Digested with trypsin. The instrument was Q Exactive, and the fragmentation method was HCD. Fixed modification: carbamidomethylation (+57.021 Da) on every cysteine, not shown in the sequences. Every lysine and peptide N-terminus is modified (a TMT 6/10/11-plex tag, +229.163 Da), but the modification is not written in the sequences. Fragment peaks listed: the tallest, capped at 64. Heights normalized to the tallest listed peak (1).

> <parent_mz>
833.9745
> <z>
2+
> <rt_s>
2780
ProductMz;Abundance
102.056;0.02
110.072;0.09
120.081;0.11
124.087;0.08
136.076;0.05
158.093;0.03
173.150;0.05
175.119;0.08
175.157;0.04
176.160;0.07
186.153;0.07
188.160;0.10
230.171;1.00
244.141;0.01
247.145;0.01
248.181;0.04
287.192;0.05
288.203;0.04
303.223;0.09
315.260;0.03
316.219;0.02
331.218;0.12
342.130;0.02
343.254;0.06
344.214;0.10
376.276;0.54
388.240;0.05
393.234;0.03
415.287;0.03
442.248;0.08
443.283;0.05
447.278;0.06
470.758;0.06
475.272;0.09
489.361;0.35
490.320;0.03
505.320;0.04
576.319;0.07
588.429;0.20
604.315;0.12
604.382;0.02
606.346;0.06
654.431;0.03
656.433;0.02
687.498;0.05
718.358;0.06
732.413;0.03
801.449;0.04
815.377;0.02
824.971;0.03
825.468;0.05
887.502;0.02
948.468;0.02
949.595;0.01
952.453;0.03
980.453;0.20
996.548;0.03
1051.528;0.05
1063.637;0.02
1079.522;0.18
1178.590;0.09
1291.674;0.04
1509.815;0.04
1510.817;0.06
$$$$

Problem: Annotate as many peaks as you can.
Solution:
intact tag 230.171
y1 376.276
y2 489.361
y3 588.429
b7 980.453
b8 1079.522
b4 604.315
b1 331.218
imm F 120.081
b9 1178.590
a1 303.223
b3 475.272
a4 576.319
b5 718.358
a3 447.278
p-NH3^2+ 825.468
y4 687.498
b2 388.240
a8 1051.528
b10 1291.674
p-H2O^2+ 824.971
a7 952.453
b6-H2O 815.377
imm E 102.056
y7 1063.637
y6 949.595
int. FV 247.145

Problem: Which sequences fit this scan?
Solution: TGSENDFVVLK
Probability: 99%

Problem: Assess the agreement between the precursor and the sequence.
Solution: Compared with the calculated m/z (833.9744), the error amounts to +0.1 ppm.

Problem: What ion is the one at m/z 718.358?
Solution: The peak at m/z 718.358 belongs to b5, i.e. the first 5 residues (TGSEN), charge 1+.

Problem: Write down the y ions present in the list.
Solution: y1, y2, y3, y4, y6 and y7.